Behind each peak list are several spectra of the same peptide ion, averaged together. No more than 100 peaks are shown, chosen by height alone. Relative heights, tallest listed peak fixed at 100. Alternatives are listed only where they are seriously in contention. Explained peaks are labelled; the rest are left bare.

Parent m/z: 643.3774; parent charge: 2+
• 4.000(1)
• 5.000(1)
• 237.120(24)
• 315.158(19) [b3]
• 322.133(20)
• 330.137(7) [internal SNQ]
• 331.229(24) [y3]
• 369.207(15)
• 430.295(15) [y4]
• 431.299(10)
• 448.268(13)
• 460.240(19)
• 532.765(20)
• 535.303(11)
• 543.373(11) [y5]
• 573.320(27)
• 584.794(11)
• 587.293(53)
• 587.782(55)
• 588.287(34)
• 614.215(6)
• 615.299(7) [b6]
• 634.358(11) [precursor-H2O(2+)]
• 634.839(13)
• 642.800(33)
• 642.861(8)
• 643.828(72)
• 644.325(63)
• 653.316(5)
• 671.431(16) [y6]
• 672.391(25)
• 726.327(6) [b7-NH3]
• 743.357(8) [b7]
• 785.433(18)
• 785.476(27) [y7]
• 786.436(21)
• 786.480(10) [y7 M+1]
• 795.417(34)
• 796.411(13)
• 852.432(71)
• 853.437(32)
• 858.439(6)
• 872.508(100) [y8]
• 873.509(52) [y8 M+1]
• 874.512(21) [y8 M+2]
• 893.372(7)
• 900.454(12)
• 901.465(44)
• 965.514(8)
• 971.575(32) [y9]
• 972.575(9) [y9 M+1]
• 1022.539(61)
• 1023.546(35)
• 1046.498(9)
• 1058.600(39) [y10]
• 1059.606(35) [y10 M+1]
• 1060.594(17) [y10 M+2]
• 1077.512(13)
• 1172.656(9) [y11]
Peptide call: LNSVSNQIVALK
P(correct): 0.99
Molecular formula: C56H100N16O18; Monoisotopic mass: 1284.7402 Da; Share of listed intensity explained: 34%; Bonds covered: 9 of 11

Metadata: The sample analysed here came from Zea mays. The spectra were recorded with CID fragmentation.